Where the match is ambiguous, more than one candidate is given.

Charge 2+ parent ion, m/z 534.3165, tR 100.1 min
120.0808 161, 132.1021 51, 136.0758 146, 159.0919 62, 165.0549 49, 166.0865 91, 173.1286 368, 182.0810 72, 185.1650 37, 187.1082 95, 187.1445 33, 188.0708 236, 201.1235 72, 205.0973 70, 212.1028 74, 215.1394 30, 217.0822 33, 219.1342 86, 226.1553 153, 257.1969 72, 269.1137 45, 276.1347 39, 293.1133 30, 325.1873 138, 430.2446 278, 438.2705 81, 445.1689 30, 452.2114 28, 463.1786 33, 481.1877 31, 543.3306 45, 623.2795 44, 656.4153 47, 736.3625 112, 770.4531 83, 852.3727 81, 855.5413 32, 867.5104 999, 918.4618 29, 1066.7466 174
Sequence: TVPNLLPKW - high, 99%
Mods: none
Molecular formula: C52H82N12O12
Calculated monoisotopic mass: 1066.6175 Da
Precursor error: +0.9 ppm
Share of listed intensity explained: 57%
Bonds covered: 6 of 8
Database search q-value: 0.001
Source protein: G patch domain-containing protein 2-like (GPATCH2L, Q9NWQ4)
Stretches of unproven order: T1-V2, P7-K8
Marked peaks:
120.0808 161 unknown, 132.1021 51 unknown, 136.0758 146 unknown, 159.0919 62 W immonium, 165.0549 49 unknown, 166.0865 91 unknown, 173.1286 368 a2, 182.0810 72 unknown, 185.1650 37 unknown, 187.1082 95 unknown, 187.1445 33 unknown, 188.0708 236 unknown, 201.1235 72 b2, 205.0973 70 y1, 212.1028 74 internal PN, 215.1394 30 unknown, 217.0822 33 unknown, 219.1342 86 unknown, 226.1553 153 internal PK, 257.1969 72 unknown, 269.1137 45 unknown, 276.1347 39 unknown, 293.1133 30 unknown, 325.1873 138 internal PNL, 430.2446 278 y3, 438.2705 81 internal PNLL, 445.1689 30 unknown, 452.2114 28 unknown, 463.1786 33 unknown, 481.1877 31 unknown, 543.3306 45 y4, 623.2795 44 unknown, 656.4153 47 y5, 736.3625 112 unknown, 770.4531 83 y6, 852.3727 81 unknown, 855.5413 32 unknown, 867.5104 999 y7, 918.4618 29 unknown, 1066.7466 174 unknown

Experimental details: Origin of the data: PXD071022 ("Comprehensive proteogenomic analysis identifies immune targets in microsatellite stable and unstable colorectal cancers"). Organism: Homo sapiens. Enzyme field: none; sample not digested. Note that the instrument was Orbitrap Ascend.